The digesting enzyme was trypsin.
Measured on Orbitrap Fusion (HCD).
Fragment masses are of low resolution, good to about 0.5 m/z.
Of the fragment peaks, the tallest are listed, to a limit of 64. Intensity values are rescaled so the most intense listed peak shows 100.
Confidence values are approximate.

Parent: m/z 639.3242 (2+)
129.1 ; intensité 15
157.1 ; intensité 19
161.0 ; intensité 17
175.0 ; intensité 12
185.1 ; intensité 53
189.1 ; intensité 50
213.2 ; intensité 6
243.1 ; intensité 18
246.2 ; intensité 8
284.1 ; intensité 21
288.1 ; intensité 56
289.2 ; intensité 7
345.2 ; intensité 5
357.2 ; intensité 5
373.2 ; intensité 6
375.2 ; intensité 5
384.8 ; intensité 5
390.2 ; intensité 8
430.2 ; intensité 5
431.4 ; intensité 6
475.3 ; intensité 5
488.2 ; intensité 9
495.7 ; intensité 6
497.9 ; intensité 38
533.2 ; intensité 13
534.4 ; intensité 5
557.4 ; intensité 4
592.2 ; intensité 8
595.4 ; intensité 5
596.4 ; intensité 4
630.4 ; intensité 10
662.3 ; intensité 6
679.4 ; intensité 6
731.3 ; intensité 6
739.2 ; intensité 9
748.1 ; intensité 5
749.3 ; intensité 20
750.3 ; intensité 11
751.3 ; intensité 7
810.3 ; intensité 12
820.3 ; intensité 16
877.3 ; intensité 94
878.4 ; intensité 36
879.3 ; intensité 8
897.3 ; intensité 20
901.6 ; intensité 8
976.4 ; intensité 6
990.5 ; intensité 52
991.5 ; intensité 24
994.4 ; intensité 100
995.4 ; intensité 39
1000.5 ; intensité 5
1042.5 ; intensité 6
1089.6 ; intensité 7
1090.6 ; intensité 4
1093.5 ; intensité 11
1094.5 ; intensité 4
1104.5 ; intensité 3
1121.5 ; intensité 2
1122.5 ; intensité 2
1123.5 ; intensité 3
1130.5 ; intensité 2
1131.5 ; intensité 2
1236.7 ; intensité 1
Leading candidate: GMVIGASEGTEVK
P(correct): 99%
Mods: none; Formula: C53H92N14O20S; Share of listed intensity explained: 49%; Backbone bonds with an ion: 10 of 12; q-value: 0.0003; Measured neutral mass: 1276.634 Da
Peak assignments:
129.1 ; intensité 15 y_1-H2O
157.1 ; intensité 19 ?
161.0 ; intensité 17 a_2
175.0 ; intensité 12 ?
185.1 ; intensité 53 ?
189.1 ; intensité 50 b_2
213.2 ; intensité 6 ?
243.1 ; intensité 18 ?
246.2 ; intensité 8 y_2
284.1 ; intensité 21 ?
288.1 ; intensité 56 b_3
289.2 ; intensité 7 ?
345.2 ; intensité 5 ?
357.2 ; intensité 5 y_3-H2O
373.2 ; intensité 6 a_4
375.2 ; intensité 5 y_3
384.8 ; intensité 5 ?
390.2 ; intensité 8 ?
430.2 ; intensité 5 a_5
431.4 ; intensité 6 ?
475.3 ; intensité 5 ?
488.2 ; intensité 9 ?
495.7 ; intensité 6 y_10++
497.9 ; intensité 38 ?
533.2 ; intensité 13 y_5
534.4 ; intensité 5 y_5 M+1
557.4 ; intensité 4 ?
592.2 ; intensité 8 ?
595.4 ; intensité 5 ?
596.4 ; intensité 4 ?
630.4 ; intensité 10 precursor-H2O++
662.3 ; intensité 6 y_6
679.4 ; intensité 6 ?
731.3 ; intensité 6 y_7-H2O
739.2 ; intensité 9 ?
748.1 ; intensité 5 ?
749.3 ; intensité 20 y_7
750.3 ; intensité 11 y_7 M+1
751.3 ; intensité 7 ?
810.3 ; intensité 12 ?
820.3 ; intensité 16 y_8
877.3 ; intensité 94 y_9
878.4 ; intensité 36 y_9 M+1
879.3 ; intensité 8 ?
897.3 ; intensité 20 ?
901.6 ; intensité 8 ?
976.4 ; intensité 6 ?
990.5 ; intensité 52 y_10
991.5 ; intensité 24 y_10 M+1
994.4 ; intensité 100 ?
995.4 ; intensité 39 ?
1000.5 ; intensité 5 ?
1042.5 ; intensité 6 ?
1089.6 ; intensité 7 y_11
1090.6 ; intensité 4 y_11 M+1
1093.5 ; intensité 11 ?
1094.5 ; intensité 4 ?
1104.5 ; intensité 3 ?
1121.5 ; intensité 2 ?
1122.5 ; intensité 2 ?
1123.5 ; intensité 3 ?
1130.5 ; intensité 2 ?
1131.5 ; intensité 2 b_12
1236.7 ; intensité 1 ?